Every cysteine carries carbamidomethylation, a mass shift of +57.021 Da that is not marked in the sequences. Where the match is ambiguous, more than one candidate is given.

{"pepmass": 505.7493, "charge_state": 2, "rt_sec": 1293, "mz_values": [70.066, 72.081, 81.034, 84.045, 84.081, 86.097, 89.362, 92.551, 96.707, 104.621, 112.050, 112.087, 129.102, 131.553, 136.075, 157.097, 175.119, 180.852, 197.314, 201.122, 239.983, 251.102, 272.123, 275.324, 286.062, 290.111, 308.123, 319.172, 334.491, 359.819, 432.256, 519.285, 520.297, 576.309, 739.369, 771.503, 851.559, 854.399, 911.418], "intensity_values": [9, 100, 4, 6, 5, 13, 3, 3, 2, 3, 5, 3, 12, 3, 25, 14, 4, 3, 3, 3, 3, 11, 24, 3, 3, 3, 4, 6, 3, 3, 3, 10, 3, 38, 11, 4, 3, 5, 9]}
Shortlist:
- VGDYGSLSGR | 99%
Formula: C42H67N13O16
Calculated monoisotopic mass: 1009.4829 Da
Error: +1.2 ppm
Intensity explained: 78%
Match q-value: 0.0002
Observed mass: 1009.484 Da
Interpreted peaks: 72.081 imm V | 86.097 imm L/I | 112.087 imm R-NH3 | 129.102 a2 | 136.075 imm Y | 157.097 b2 | 175.119 y1 | 201.122 int(SL) | 272.123 b3 | 290.111 int(YGS-H2O) | 308.123 int(YGS) | 319.172 y3 | 432.256 y4 | 519.285 y5 | 576.309 y6 | 739.369 y7 | 854.399 y8 | 911.418 y9

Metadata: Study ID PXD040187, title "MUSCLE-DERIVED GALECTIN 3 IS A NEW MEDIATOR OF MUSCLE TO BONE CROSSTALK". The sample originates from Mus musculus. Digested with trypsin. The mass spectrometer used for acquisition was Q Exactive.